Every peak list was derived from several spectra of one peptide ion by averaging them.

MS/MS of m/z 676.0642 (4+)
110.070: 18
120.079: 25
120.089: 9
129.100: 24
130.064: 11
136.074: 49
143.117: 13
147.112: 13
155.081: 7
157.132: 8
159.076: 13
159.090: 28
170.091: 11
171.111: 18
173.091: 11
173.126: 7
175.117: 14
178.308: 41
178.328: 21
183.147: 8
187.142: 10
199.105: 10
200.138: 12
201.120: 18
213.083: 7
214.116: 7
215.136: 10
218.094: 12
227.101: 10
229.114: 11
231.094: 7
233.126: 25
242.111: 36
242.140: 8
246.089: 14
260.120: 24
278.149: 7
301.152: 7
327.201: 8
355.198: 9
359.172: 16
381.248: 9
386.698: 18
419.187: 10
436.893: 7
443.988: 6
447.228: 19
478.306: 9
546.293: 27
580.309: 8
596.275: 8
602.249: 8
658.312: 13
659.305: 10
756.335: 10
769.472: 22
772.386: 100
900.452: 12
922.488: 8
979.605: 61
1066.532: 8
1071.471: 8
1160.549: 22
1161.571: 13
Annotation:
175.12 → y1
447.23 → y4
546.29 → y5
772.39 → y7
386.70 → y7(2+)
900.45 → y8
1160.55 → y10
246.09 → b2
359.17 → b3
602.25 → b5
756.34 → b7
658.31 → y6-NH3
218.09 → a2
136.07 → immonium Y
159.09 → immonium W
659.31 → y6-NH3 iso1
1161.57 → y10 iso1
Proposed peptide: NMLENPGWYTAYTPYQPEVSQGR
Confidence: 90%
Molecular formula: C121H173N31O38S; Theoretical neutral mass: 2700.2279 Da; Matched intensity: 37%; Backbone bonds with an ion: 10 of 22; Species: Escherichia coli

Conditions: Organism of origin: Escherichia coli. Fragmentation was carried out by HCD.